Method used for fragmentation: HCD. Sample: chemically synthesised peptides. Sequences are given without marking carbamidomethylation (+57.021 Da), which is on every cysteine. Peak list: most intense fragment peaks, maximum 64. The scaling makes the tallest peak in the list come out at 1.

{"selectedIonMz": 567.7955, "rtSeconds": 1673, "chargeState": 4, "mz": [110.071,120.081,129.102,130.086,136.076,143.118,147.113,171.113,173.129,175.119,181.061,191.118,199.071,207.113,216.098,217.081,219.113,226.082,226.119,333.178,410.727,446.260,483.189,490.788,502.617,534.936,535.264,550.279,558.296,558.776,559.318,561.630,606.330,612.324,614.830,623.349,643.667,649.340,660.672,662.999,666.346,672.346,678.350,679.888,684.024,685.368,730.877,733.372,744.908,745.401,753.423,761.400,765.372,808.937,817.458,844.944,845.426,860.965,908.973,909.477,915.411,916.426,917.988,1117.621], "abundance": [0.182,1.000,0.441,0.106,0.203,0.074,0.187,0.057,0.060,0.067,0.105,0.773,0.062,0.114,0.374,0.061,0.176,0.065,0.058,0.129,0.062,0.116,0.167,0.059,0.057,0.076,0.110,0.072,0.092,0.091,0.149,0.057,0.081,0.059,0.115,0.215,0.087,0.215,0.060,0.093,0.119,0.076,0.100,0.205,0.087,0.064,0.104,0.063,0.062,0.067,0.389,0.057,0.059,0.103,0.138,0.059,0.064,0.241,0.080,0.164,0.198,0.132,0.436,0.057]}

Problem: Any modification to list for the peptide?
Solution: Nope.

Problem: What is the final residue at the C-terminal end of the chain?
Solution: Lysine, i.e. K.

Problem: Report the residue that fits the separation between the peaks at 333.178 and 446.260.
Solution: Here the gap is 113.082, a match for leucine or isoleucine (L/I) with its residue mass of 113.084.

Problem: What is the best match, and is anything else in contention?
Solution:
1) AFSQNSQFIQHQRIHIGEK, almost certain

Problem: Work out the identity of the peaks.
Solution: 110.071 -> immonium H, 120.081 -> immonium F, 129.102 -> y1-H2O, 130.086 -> y1-NH3, 143.118 -> internal-IG-CO, 147.113 -> y1, 171.113 -> internal-IG, 191.118 -> a2, 216.098 -> internal-SQ, 219.113 -> b2, 333.178 -> y3, 446.260 -> y4, 490.788 -> y8^2, 502.617 -> y12^3, 559.318 -> y9^2, 612.324 -> y15^3, 614.830 -> y10-NH3^2, 623.349 -> y10^2, 679.888 -> y11^2, 684.024 -> y17^3, 744.908 -> y12-NH3^2, 753.423 -> y12^2, 808.937 -> y13-NH3^2, 817.458 -> y13^2, 860.965 -> y14^2, 908.973 -> y15-H2O^2, 909.477 -> y15-NH3^2, 917.988 -> y15^2, 1117.621 -> y9

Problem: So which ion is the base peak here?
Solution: The peak at m/z 120.081 is the ion immonium F, which here means the immonium ion of phenylalanine.

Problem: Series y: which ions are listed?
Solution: y1, y3, y4, y8, y9, y10, y11, y12, y13, y14, y15 and y17.

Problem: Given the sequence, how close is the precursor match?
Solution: Calculation gives m/z 567.7963, hence an error of -1.3 ppm.

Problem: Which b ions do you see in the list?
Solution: b2.